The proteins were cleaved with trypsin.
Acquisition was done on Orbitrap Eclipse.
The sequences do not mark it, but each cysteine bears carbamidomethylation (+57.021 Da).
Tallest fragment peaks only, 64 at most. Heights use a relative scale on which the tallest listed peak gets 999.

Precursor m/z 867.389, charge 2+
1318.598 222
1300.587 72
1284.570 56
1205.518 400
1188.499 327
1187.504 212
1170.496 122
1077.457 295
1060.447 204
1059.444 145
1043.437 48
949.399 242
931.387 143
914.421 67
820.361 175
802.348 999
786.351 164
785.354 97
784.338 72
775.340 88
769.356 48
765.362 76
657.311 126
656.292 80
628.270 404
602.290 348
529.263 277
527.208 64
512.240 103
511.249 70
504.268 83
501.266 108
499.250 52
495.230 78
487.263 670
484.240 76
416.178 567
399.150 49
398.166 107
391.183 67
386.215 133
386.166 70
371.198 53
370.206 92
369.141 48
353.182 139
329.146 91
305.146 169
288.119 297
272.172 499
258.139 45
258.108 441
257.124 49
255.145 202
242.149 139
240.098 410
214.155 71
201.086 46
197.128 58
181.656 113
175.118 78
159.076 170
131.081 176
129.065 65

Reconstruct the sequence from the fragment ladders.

In neutral form, the 2+ precursor at m/z 867.389 has a mass of 1732.763 Da.

From a start of water plus a proton (19.018), the y ions read from the C-terminal end:
y1 175.118: +156.100 = R
y2 272.172: +97.054 = P
y3 386.215: +114.043 = N
y4 487.263: +101.048 = T
y5 602.290: +115.027 = D
y? 820.361: +218.071 = a gap consistent with A + M(+15.99), or M + S
y? 949.399: +129.038 = E
y? 1077.457: +128.058 = Q
y? 1205.518: +128.061 = Q
y? 1318.598: +113.080 = L/I
Spacing between the final y ion and MH+: 415.17 = an unread stretch

b series (read from the N-terminus; start 1.007, a proton):
b2 159.076: +158.069 = a gap consistent with A + S, or G + T
b3 288.119: +129.043 = E
b4 416.178: +128.059 = Q
b5 529.263: +113.085 = L/I
b? 914.421: +385.158 = an unread stretch

So far the sequence reads [158.069 Da]EQLQQE[218.071 Da]DTNPR, with masses in place of the unread parts. L is written for L/I.

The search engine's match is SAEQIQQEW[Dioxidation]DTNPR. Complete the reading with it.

SA weighs 158.069, for the gap of 158.069.
W[Dioxidation] weighs 218.069, for the gap of 218.071.
The whole peptide comes to 1732.765 Da, against 1732.763 measured.

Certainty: 0.90
Ion assignments: y1 (175.118); y2 (272.172); y3 (386.215); y4 (487.263); y5 (602.290); y6 (820.361); y7 (949.399); y8 (1077.457); y9 (1205.518); y10 (1318.598); b2 (159.076); b3 (288.119); b4 (416.178); b5 (529.263); b8 (914.421); y2-NH3 (255.145); y6-H2O (802.348); y7-H2O (931.387); y8-H2O (1059.444); y9-H2O (1187.504); y9-NH3 (1188.499); y10-H2O (1300.587); b4-H2O (398.166); b4-NH3 (399.150); b5-H2O (511.249); b5-NH3 (512.240); a2 (131.081); a5 (501.266); int(AE) (201.086); int(QI-CO) (214.155); int(EQ-H2O) (240.098); int(QI) (242.149); int(QQ) (257.124); int(EQ) (258.108); int(AEQ) (329.146); int(QIQ) (370.206); int(QQE) (386.166); int(EQIQ) (499.250)